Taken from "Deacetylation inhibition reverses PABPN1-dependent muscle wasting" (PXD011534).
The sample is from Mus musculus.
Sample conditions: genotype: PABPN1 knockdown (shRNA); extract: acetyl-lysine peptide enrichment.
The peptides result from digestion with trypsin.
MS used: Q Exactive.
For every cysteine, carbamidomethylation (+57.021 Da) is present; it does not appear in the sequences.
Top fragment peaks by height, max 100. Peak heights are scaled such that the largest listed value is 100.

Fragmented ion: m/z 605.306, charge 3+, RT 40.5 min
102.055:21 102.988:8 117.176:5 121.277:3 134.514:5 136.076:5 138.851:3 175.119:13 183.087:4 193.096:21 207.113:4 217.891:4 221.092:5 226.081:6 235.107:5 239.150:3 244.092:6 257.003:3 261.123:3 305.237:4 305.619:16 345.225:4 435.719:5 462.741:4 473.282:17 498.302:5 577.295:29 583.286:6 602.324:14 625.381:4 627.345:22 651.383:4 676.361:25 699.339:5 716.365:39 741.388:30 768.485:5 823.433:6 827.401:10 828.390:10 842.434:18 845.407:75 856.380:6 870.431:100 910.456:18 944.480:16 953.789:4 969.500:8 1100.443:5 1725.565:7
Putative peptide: VRELENEVENEQK(+42.01)R - confident, 99%
Formula: C74H124N24O29
Explained intensity: 66%
Bond coverage: 10 of 13
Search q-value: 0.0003
Protein's organism: Mus musculus
Residues whose order the peaks leave open: V1-L4
Fragment matches:
870.431 → b7
845.407 → y6
716.365 → y5
741.388 → b6
627.345 → b5
102.055 → imm E
842.434 → a7
473.282 → y3
944.480 → y7
602.324 → y4
175.119 → y1
827.401 → y6-H2O
828.390 → y6-NH3
969.500 → b8
226.081 → int EN-H2O
244.092 → int EN
699.339 → y5-NH3
435.719 → b7 2+
498.302 → b4
345.225 → y2
239.150 → b2-NH3